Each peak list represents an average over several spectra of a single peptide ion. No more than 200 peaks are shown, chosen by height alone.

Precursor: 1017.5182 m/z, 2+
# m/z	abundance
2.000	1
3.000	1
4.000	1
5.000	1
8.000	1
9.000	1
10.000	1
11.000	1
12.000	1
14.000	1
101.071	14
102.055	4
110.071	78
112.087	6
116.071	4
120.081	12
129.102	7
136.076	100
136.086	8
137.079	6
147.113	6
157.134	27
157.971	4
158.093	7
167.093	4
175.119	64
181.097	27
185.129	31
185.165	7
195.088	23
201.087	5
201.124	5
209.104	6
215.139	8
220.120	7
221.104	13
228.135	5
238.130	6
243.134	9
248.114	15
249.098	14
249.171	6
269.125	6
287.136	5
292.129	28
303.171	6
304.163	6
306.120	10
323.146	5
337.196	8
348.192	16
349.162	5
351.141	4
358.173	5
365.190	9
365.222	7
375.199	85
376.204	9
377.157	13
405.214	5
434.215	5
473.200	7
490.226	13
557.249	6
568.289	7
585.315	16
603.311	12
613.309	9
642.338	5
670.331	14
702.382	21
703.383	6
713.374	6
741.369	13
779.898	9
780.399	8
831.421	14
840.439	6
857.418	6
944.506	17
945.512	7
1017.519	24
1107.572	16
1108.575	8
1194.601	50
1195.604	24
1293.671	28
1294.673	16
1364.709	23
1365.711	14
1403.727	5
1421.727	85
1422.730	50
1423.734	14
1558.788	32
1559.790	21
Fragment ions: 175.119 is y1 +R; 304.163 is y2 +E; 375.199 is y3 +A; 490.226 is y4 +D; 603.311 is y5 +L; 702.382 is y6 +V; 831.421 is y7 +E; 944.506 is y8 +L; 1107.572 is y9 +Y; 1194.601 is y10 +S; 1293.671 is y11 +V; 1364.709 is y12 +A; 1421.727 is y13 +G; 1558.788 is y14 +H; 779.898 is y14++; 185.129 is b2 +AL; 348.192 is b3 +Y; 613.309 is b5 +QH; 670.331 is b6 +G; 741.369 is b7 +A; 840.439 is b8 +V; 158.093 is y1-NH3; 287.136 is y2-NH3; 358.173 is y3-NH3; 473.200 is y4-NH3; 1403.727 is y13-H2O; 157.134 is a2; 585.315 is a5; 642.338 is a6; 713.374 is a7; 1017.519 is p++; 167.093 is internal-HG-CO; 195.088 is internal-HG; 201.087 is internal-AE; 215.139 is internal-LE-CO; 228.135 is internal-GAV; 243.134 is internal-LE; 292.129 is internal-YQ; 323.146 is internal-QHG; 365.190 is internal-HGAV; 405.214 is internal-LYQ; 101.071 is imm Q; 102.055 is imm E; 110.071 is imm H; 112.087 is imm R-NH3; 136.076 is imm Y; 137.079 is imm Y M+1; 376.204 is y3 M+1; 703.383 is y6 M+1; 780.399 is y14++ M+1; 945.512 is y8 M+1; 1108.575 is y9 M+1; 1195.604 is y10 M+1; 1294.673 is y11 M+1; 1365.711 is y12 M+1; 1422.730 is y13 M+1; 1423.734 is y13 M+2; 1559.790 is y14 M+1
Peptide: ALYQHGAVSYLEVLDAER
How sure: firm
Runners-up: none close
Modifications: none
Elemental formula: C91H140N24O29
Theoretical neutral mass: 2033.0218 Da
Explained intensity: 83%
Protein match: Cation efflux system protein CusC (cusC, P77211)
Species: Escherichia coli

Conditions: In terms of species, the sample is from Escherichia coli. Fragmentation used: HCD.